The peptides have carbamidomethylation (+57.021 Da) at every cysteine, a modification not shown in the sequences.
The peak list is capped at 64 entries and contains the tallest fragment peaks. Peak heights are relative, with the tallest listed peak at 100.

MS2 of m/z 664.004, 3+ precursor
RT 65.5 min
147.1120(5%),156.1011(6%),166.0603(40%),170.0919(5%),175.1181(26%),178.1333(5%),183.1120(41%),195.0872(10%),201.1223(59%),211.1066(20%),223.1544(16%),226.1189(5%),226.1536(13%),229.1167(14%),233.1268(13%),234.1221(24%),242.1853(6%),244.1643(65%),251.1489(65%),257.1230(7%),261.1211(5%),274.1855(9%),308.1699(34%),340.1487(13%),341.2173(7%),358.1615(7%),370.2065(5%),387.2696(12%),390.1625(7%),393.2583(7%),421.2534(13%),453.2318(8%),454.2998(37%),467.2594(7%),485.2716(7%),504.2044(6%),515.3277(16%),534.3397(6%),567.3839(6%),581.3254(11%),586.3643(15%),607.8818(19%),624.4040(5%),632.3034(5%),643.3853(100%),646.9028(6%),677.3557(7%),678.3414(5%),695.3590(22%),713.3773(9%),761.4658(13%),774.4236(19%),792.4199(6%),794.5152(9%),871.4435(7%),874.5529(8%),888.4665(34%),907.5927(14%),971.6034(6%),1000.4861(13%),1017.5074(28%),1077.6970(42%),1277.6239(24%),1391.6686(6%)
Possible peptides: {"EVELKNPYENMGAQLVR": 0.99}
Cleavages seen: 13 of 16
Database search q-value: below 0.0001
Measured neutral mass: 1988.990 Da
Order not fixed by the main ion series: E1-V2, L4-K5, P7-Y8
Peak labels:
| m/z | ion |
|---|---|
| 175.12 | y1 +R |
| 274.19 | y2 +V |
| 387.27 | y3 +L |
| 515.33 | y4 +Q |
| 586.36 | y5 +A |
| 643.39 | y6 +G |
| 774.42 | y7 +M |
| 888.47 | y8 +N |
| 1017.51 | y9 +E |
| 1277.62 | y11 +PY |
| 1391.67 | y12 +N |
| 229.12 | b2 +EV |
| 358.16 | b3 +E |
| 713.38 | b6 +LKN |
| 871.44 | y8-NH3 |
| 1000.49 | y9-NH3 |
| 211.11 | b2-H2O |
| 340.15 | b3-H2O |
| 453.23 | b4-H2O |
| 581.33 | b5-H2O |
| 792.42 | b7-H2O |
| 201.12 | a2 |
| 233.13 | internal PY-CO |
| 242.19 | internal LK |
| 257.12 | internal GAQ |
| 261.12 | internal PY |
| 341.22 | internal QLV |
| 370.21 | internal GAQL |
| 390.16 | internal PYE |
| 485.27 | internal ELKN |
| 504.20 | internal NPYE |
Probably mixed in: IHGILVQLPLPK (2+), giving y1 147.11, y2 244.16, b2 251.15, b3 308.17, b4 421.25, y4 454.30, b5 534.34, y5 567.38, b7 761.47, y8 907.59, b9 971.60, y10 1077.70

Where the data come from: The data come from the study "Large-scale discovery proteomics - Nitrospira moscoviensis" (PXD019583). The sample under study is from Nitrospira moscoviensis. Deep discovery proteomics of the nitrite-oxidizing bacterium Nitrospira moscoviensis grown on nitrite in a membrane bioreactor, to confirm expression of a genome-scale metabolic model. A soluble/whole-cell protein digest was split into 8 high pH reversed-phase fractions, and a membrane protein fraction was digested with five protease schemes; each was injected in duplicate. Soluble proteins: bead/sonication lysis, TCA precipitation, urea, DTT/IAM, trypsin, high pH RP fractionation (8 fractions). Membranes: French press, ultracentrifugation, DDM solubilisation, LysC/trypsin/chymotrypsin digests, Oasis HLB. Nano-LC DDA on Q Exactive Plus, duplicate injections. Sample conditions: run type: fraction series; strain: M-1; genome: NZ_CP011801.1; material: cells; medium: NOB mineral salts medium with nitrite; setting: membrane bioreactor, steady state; extract: soluble protein fraction, high pH reversed-phase fractionated; fraction: high pH fraction 8. The enzyme used for digestion was trypsin.